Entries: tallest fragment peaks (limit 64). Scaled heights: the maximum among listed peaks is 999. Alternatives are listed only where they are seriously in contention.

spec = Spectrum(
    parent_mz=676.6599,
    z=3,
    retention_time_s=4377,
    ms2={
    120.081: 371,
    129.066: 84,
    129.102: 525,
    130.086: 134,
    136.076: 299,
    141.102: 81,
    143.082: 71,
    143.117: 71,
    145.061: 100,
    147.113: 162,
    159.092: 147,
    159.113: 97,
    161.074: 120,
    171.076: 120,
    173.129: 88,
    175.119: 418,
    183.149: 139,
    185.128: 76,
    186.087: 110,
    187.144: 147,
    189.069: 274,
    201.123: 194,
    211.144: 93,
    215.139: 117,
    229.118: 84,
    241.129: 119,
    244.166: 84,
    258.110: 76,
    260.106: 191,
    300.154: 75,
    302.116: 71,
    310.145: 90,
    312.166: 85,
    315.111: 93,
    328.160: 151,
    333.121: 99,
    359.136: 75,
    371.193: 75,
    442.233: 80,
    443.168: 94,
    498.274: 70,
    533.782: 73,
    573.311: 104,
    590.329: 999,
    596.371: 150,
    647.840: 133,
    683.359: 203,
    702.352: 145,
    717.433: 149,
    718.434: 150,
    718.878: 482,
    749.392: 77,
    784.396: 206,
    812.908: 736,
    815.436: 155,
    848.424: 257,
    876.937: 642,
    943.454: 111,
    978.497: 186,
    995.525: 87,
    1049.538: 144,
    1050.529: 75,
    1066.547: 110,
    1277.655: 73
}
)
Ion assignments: y1 +R at 175.119 | y5 at 590.329 | y8 +YIE at 995.525 | y9(2+) +A at 533.782 | y11(2+) +DL at 647.840 | y12(2+) +A at 683.359 | y13(2+) +A at 718.878 | y14(2+) +M at 784.396 | y15(2+) +G at 812.908 | y16(2+) +A at 848.424 | y17(2+) +G at 876.937 | b2 +SG at 145.061 | b4 +MG at 333.121 | y5-NH3 at 573.311 | y6-NH3 at 702.352 | y7-NH3 at 815.436 | y8-NH3 at 978.497 | y9-NH3 at 1049.538 | y11-NH3 at 1277.655 | b4-H2O at 315.111 | b6-H2O at 443.168 | GA internal at 129.066 | AA internal at 143.082 | GM-CO internal at 161.074 | LA internal at 185.128 | GAG internal at 186.087 | GM internal at 189.069 | DL-CO internal at 201.123 | DL internal at 229.118 | AAD internal at 258.110 | MGA internal at 260.106 | ADL internal at 300.154 | AADL internal at 371.193 | immonium Y at 136.076
Suggested sequence: SGMGAGMAADLAYIESATRR
Confidence in the match: 99%
Formula: C83H138N26O29S2 | Calculated mass: 2026.9564 Da | Precursor error: +0.7 ppm | Share of listed intensity explained: 65% | Cleavages seen: 12 of 19 | Order not shown by the fragments: S1-G2, D10-L11, Y13-E15, S16-R19

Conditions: The protease used was trypsin. Run on Q Exactive, fragmented with HCD.